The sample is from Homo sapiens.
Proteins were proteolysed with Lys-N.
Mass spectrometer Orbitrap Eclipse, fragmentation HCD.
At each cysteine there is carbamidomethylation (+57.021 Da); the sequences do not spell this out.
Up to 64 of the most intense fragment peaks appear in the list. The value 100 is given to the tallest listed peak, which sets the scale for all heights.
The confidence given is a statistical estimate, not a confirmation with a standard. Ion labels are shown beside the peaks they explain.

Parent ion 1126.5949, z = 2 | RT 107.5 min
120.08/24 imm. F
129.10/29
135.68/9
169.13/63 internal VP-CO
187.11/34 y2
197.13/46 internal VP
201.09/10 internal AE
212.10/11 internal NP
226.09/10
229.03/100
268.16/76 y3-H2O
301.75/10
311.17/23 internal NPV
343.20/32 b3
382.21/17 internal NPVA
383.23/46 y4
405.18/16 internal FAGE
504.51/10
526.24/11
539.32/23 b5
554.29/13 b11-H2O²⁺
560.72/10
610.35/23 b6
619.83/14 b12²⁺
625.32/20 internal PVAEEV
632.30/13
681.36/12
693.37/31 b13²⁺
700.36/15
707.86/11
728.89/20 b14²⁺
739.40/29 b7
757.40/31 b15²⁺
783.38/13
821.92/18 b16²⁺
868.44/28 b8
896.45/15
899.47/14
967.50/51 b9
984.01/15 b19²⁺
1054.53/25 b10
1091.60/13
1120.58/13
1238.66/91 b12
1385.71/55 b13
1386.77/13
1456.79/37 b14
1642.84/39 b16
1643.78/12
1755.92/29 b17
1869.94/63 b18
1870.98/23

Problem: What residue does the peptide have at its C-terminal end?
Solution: That is proline (P).

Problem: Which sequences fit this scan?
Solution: KDVPVAEEVSALFAGELNPVAP
Conf.: 0.99

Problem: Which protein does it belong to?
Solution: AP-3 complex subunit delta-1 (AP3D1, O14617), residues 588 to 609.